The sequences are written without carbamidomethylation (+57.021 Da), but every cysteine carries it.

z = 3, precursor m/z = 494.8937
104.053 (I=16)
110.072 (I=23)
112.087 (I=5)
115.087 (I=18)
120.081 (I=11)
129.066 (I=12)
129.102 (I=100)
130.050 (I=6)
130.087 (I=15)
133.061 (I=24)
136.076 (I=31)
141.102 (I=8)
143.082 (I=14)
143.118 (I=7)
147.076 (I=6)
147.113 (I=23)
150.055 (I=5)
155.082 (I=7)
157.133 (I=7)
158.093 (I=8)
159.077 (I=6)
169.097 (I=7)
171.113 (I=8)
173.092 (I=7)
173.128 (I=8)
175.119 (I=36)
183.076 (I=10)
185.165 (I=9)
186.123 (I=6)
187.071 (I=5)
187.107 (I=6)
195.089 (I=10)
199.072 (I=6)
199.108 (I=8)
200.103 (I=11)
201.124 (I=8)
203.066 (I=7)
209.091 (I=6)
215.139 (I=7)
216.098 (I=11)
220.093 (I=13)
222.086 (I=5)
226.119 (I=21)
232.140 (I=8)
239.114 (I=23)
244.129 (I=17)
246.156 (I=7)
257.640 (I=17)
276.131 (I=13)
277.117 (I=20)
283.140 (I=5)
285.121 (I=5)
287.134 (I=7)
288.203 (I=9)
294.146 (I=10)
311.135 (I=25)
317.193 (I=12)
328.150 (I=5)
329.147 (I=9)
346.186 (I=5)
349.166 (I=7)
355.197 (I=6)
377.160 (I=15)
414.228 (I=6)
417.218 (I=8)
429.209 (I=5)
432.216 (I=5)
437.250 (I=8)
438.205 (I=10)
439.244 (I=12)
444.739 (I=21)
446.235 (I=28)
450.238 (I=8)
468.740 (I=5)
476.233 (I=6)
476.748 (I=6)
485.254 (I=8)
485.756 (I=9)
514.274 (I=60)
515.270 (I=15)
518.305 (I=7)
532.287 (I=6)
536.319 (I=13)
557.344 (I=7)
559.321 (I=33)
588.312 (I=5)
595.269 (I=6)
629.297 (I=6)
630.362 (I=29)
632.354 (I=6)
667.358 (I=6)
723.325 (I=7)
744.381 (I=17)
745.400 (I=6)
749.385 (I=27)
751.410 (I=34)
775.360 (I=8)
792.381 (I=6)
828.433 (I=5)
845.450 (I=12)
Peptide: DKSTYQMDPANGR
Posterior probability: 99%
Theoretical neutral mass: 1481.6569 Da
Mass error: +1.6 ppm
Backbone bonds with an ion: 10 of 12
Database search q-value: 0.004
Neutral mass: 1481.659 Da
Order taken from the database: D1-K2, S3-T4
Matched peaks: immonium M (104.053); immonium R-NH3 (112.087); immonium Y (136.076); y1-NH3 (158.093); y1 (175.119); b2-H2O (226.119); y2 (232.140); b2 (244.129); y5(2+) (257.640); y3 (346.186); y4 (417.218); b4 (432.216); y5 (514.274); b5 (595.269); y6 (629.297); b6 (723.325)

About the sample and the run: Digestion: trypsin. Run on Q Exactive, fragmented with HCD.